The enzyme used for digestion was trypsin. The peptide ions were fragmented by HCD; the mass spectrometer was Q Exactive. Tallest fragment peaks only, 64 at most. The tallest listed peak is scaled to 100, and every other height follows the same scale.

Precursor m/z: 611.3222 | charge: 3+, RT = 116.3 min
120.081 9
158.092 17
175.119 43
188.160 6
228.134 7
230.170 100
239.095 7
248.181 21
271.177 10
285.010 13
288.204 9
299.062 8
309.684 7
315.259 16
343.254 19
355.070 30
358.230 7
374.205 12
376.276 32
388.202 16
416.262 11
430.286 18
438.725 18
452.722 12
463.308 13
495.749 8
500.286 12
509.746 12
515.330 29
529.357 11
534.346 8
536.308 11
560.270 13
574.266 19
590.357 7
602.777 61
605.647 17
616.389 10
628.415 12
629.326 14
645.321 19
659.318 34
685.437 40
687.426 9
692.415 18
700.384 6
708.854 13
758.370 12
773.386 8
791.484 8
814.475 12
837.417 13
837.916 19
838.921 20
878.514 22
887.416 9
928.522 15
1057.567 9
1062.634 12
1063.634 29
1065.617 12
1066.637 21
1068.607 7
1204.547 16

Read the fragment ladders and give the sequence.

The neutral mass is 1830.945 Da for the 3+ precursor at m/z 611.3222.

Reading the y ions from the C-terminus, with water plus a proton (19.018) as the start:
y1 175.119: +156.101 = R
y2 288.204: +113.085 = L/I
y3 416.262: +128.058 = Q
y4 515.330: +99.068 = V
y5 628.415: +113.085 = L/I
y6 685.437: +57.022 = G
y7 814.475: +129.038 = E
y8 928.522: +114.047 = N
y9 1057.567: +129.045 = E
The whole peptide (MH+) lies 774.39 above the last y ion, matching a stretch of undetermined residues

What the steps support is [774.39]ENEGLVQLR; they leave the rest open. Leu and Ile weigh the same, so both are written L.

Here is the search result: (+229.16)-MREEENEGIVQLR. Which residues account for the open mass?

774.39 Da is (+229.16)-MREE, whose residues add up to 774.390.
The peptide's calculated mass is 1830.946 Da.

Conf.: 0.99
Interpreted peaks: 230.170 (cleaved tag), 602.777 (b8(2+)), 175.119 (y1), 685.437 (y6), 659.318 (b9(2+)), 515.330 (y4), 574.266 (b7(2+)), 605.647 (prec-NH3(3+)), 158.092 (y1-NH3), 1204.547 (b8), 388.202 (b4(2+)), 928.522 (y8), 629.326 (b3-NH3), 708.854 (b10(2+)), 814.475 (y7), 452.722 (b5(2+)), 628.415 (y5), 500.286 (b2-NH3), 509.746 (b6(2+)), 758.370 (b4-NH3), 416.262 (y3), 271.177 (y2-NH3), 288.204 (y2), 1057.567 (y9), 887.416 (b5-NH3), 228.134 (VQ internal)